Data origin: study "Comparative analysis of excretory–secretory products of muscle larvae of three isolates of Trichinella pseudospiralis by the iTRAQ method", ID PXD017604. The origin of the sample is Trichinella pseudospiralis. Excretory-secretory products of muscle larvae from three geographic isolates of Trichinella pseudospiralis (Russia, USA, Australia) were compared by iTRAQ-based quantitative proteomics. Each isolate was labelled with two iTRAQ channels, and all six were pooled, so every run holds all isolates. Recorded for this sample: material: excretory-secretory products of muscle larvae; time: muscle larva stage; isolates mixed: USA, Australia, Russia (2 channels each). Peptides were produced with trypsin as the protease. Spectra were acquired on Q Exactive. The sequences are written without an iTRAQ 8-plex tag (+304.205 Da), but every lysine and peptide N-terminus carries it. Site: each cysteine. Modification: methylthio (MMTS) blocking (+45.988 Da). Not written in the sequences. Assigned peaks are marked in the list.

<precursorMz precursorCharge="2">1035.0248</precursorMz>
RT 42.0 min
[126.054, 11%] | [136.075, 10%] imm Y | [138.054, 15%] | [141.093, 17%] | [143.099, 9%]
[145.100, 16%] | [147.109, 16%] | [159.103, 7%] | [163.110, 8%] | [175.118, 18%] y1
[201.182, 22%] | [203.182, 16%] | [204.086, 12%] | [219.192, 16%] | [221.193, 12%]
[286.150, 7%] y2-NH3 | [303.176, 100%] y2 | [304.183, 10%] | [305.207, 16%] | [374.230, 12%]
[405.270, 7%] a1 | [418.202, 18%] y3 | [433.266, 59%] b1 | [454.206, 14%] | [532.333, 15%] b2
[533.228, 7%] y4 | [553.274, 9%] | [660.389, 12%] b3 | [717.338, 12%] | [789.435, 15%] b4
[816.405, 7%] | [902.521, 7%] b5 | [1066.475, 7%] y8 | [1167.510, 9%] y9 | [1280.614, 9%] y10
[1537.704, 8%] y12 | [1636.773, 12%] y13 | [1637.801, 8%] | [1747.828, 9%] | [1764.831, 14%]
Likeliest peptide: QVQELTYQLEDDQR 0.99
Molecular formula: C81[13C]7H141N24[15N]O32
Monoisotopic mass: 2068.0380 Da
Mass error: -1.4 ppm
Bonds covered: 10 of 13
From protein: Intermediate filament protein ifa-1 (ifa-1, A0A0V1F7E5)
Position in protein: 413-426
Taxon: Trichinella pseudospiralis
Neutral mass: 2068.035 Da
Order not shown by the fragments: Y7-E10